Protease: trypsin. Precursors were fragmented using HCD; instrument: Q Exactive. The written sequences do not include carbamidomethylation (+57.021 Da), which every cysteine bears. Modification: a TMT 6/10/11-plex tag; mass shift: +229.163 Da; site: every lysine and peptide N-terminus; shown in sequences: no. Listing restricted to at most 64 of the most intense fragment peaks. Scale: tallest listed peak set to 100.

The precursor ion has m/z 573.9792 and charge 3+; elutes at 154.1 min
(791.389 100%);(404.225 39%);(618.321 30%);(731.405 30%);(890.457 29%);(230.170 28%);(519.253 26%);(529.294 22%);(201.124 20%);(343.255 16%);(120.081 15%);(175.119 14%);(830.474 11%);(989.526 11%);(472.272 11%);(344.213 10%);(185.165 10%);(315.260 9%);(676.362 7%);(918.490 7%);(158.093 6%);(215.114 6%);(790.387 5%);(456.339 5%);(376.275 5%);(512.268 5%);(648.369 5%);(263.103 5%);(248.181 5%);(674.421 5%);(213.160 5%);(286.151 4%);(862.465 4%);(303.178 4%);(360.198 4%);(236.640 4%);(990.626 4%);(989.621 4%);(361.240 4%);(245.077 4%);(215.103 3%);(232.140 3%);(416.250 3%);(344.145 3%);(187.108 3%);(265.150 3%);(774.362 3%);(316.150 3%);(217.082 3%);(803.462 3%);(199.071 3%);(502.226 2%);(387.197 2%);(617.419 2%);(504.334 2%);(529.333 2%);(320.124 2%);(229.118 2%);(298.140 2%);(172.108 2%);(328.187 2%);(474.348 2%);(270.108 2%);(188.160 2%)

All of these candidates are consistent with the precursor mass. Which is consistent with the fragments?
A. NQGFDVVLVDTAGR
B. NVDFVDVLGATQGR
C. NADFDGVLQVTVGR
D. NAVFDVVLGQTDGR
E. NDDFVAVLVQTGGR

Result: A, NQGFDVVLVDTAGR. The matched b and y ions number 15 for A, 4 for B, 3 for C, 3 for D and 3 for E.

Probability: 0.99
What each peak is: 791.389 is b5 | 404.225 is y4 | 618.321 is y6 | 731.405 is y7 | 890.457 is b6 | 230.170 is tag ion | 519.253 is y5 | 529.294 is b3 | 120.081 is imm(F) | 175.119 is y1 | 830.474 is y8 | 989.526 is b7 | 472.272 is b2 | 344.213 is b1 | 185.165 is VL-CO internal | 676.362 is b4 | 158.093 is y1-NH3 | 215.114 is y2-NH3 | 512.268 is b3-NH3 | 648.369 is a4 | 263.103 is FD internal | 213.160 is VL internal | 286.151 is y3-NH3 | 862.465 is a6 | 303.178 is y3 | 215.103 is DV internal | 232.140 is y2 | 187.108 is DV-CO internal | 774.362 is b5-NH3 | 316.150 is VDT internal | 217.082 is DT internal | 199.071 is DT-H2O internal | 502.226 is y5-NH3 | 387.197 is y4-NH3 | 320.124 is GFD internal | 298.140 is VDT-H2O internal | 328.187 is LVD internal